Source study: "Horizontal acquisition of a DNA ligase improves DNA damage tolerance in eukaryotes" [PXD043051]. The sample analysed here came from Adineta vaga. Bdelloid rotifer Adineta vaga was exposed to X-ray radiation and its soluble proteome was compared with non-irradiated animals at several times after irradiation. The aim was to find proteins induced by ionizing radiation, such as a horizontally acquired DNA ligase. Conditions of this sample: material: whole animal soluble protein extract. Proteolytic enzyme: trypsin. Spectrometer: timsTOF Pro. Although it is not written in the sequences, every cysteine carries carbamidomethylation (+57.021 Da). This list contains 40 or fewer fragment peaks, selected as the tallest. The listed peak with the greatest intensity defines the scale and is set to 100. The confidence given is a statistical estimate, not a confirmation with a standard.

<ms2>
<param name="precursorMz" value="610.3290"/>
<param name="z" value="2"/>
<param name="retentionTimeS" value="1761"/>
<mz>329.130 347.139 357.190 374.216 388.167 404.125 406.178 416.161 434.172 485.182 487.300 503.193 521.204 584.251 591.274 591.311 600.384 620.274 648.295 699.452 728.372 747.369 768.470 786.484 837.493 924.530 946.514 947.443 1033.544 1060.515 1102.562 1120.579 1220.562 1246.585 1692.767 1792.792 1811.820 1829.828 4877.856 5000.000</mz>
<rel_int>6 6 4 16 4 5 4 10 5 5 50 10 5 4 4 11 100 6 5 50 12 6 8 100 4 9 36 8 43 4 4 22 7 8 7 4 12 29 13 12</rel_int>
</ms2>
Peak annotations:
m/z 786.48: y7
m/z 600.38: y5
m/z 699.45: y6
m/z 487.30: y4
m/z 1033.54: y9
m/z 946.51: y8
m/z 1120.58: y10
m/z 374.22: y3
m/z 503.19: b5-H2O
m/z 416.16: b4-H2O
m/z 768.47: y7-H2O
m/z 620.27: b6
m/z 347.14: internal CSV
m/z 329.13: internal CSV-H2O
m/z 521.20: b5
m/z 434.17: b4
m/z 1102.56: y10-H2O
m/z 357.19: y3-NH3
m/z 406.18: a4
Plausible peptides: {"VSSCSVIIQAR": "99%"}
PTMs: only the fixed ones | Molecular formula: C50H90N16O17S | Calculated mass: 1218.6391 Da | Mass error: +3.6 ppm | Precursor neutral mass: 1218.643 Da